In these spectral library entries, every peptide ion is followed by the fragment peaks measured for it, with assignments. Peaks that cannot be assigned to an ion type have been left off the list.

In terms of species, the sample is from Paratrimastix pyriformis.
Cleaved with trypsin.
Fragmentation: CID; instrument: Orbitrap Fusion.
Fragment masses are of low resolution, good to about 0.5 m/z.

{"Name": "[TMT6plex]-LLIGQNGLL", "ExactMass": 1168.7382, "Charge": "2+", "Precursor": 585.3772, "moz": [285.19,456.45,569.35,570.36,576.47,601.43,714.36,754.45,925.67,1038.70], "intensity": [0.08,0.23,0.55,0.05,1.00,0.19,0.12,0.26,0.68,0.12], "label": ["y3-NH3","b2","b3","b3 iso1","precursor-H2O 2+","y6","y7","b5","b7","b8"]}
Conf.: almost certain

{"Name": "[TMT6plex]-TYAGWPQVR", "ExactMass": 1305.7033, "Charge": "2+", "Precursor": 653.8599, "moz": [303.32,331.27,466.18,482.25,494.29,499.27,537.43,565.32,622.29,644.83,685.40,742.36,780.45,808.40,813.41,976.60,1132.74], "intensity": [0.07,0.18,0.09,0.25,0.18,0.24,0.13,0.20,0.51,1.00,0.08,0.23,0.27,0.78,0.28,0.39,0.21], "label": ["a1","b1","a2","y4-NH3","b2","y4","a3","b3","b4","precursor-H2O 2+","y5","y6","a5","b5","y7","y8","b8"]}
Conf.: almost certain

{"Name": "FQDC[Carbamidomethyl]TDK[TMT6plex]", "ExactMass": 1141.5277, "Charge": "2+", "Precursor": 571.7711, "moz": [259.19,276.19,374.19,376.32,391.20,473.36,489.30,491.30,492.19,498.22,551.16,563.04,592.32,634.14,652.24,752.39,767.30,849.44,867.54], "intensity": [0.09,0.31,0.03,0.17,0.13,0.03,0.05,0.22,0.02,0.07,0.09,0.43,0.22,0.03,0.05,0.19,0.08,0.03,1.00], "label": ["b2-NH3","b2","b3-NH3","y1","b3","y2-H2O","y6-H2O 2+","y2","y2 iso1","y6 2+","b4","precursor-H2O 2+","y3","b5-H2O","b5","y4","b6","y5-H2O","y5"]}
Conf.: almost certain